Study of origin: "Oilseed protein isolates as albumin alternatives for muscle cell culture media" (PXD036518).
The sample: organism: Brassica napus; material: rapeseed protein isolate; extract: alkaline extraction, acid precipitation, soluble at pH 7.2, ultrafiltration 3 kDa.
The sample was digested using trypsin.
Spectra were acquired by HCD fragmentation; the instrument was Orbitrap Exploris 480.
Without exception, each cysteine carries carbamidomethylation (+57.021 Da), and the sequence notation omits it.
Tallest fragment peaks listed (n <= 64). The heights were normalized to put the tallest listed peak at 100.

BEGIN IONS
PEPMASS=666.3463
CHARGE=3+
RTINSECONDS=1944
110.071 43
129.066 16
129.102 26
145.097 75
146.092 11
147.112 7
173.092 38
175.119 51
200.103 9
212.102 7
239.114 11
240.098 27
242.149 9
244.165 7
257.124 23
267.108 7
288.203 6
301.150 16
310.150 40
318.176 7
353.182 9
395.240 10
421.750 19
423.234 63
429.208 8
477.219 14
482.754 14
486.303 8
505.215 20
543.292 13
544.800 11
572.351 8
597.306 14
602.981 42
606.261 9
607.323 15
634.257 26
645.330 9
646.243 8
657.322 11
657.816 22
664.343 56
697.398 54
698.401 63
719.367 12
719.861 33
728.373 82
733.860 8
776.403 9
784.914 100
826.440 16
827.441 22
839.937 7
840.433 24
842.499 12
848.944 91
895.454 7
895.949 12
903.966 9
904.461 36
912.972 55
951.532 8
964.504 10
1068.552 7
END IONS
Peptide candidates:
1) TAQQLQNQQDNRGNIIR (99%)
Calculated monoisotopic mass: 1996.0198 Da; Precursor error: -1.4 ppm; Matched intensity: 54%; Bonds covered: 11 of 16; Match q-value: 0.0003
Ions assigned: {"145.097": "a2", "173.092": "b2", "175.119": "y1", "200.103": "int AQ", "242.149": "int QL", "257.124": "int QQ", "288.203": "y2", "301.150": "b3", "421.750": "y7 2+", "429.208": "b4", "543.292": "y9 2+", "572.351": "y5", "607.323": "y10 2+", "664.343": "y11 2+", "719.367": "y12-H2O 2+", "719.861": "y12-NH3 2+", "728.373": "y12 2+", "776.403": "y13-NH3 2+", "784.914": "y13 2+", "839.937": "y14-H2O 2+", "840.433": "y14-NH3 2+", "842.499": "y7", "848.944": "y14 2+", "903.966": "y15-H2O 2+", "904.461": "y15-NH3 2+", "912.972": "y15 2+", "1068.552": "y9-NH3"}